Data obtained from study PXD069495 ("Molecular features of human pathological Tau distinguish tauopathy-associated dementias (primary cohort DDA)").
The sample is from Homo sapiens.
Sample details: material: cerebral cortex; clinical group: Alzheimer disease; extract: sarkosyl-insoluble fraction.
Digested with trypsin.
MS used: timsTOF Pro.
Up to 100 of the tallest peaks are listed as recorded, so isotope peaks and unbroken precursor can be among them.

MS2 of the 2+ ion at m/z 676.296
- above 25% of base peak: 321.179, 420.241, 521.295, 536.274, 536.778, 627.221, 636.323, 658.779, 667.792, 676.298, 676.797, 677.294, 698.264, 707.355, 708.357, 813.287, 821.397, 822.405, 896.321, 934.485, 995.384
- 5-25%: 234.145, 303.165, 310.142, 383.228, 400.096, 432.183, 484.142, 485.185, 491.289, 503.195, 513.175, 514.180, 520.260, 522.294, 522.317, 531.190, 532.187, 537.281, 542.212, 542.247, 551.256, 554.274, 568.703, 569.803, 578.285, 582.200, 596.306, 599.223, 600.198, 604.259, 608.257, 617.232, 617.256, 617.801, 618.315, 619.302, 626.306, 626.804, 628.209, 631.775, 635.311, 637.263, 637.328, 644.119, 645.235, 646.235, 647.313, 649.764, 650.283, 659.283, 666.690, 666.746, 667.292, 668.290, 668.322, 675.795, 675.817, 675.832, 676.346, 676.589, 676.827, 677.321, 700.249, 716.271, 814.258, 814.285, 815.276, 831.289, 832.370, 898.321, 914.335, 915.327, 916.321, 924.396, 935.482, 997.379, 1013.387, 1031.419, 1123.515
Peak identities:
m/z 234.145: y2 +SK
m/z 321.179: y3 +S
m/z 420.241: y4 +V
m/z 521.295: y5 +T
m/z 636.323: y6 +D
m/z 707.355: y7 +A
m/z 821.397: y8 +N
m/z 934.485: y9 +L
m/z 536.274: y10(2+) +H
m/z 531.190: b4
m/z 645.235: b5 +N
m/z 716.271: b6 +A
m/z 831.289: b7 +D
m/z 1031.419: b9 +TV
m/z 303.165: y3-H2O
m/z 618.315: y6-H2O
m/z 619.302: y6-NH3
m/z 400.096: b3-H2O
m/z 513.175: b4-H2O
m/z 627.221: b5-H2O
m/z 628.209: b5-NH3
m/z 698.264: b6-H2O
m/z 813.287: b7-H2O
m/z 814.258: b7-NH3
m/z 914.335: b8-H2O
m/z 915.327: b8-NH3
m/z 1013.387: b9-H2O
m/z 503.195: a4
m/z 617.232: a5
m/z 667.292: precursor-H2O(2+)
m/z 667.792: precursor-NH3(2+)
m/z 676.298: precursor(2+)
m/z 522.294: y5 M+1
m/z 536.778: y10(2+) M+1
m/z 537.281: y10(2+) M+2
m/z 637.328: y6 M+1
m/z 646.235: b5 M+1
m/z 668.290: precursor-NH3(2+) M+1
m/z 676.797: precursor(2+) M+1
m/z 677.294: precursor(2+) M+2
m/z 708.357: y7 M+1
m/z 814.285: b7-H2O M+1
m/z 822.405: y8 M+1
m/z 935.482: y9 M+1
Sequence: EC(+47.98)HLNADTVSSK
Confidence: highly likely
PTMs: trioxidation on C2 | Chemical formula: C52H86N16O24S | Monoisotopic mass: 1350.5722 Da | Share of listed intensity explained: 65% | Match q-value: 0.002 | Taxon: Homo sapiens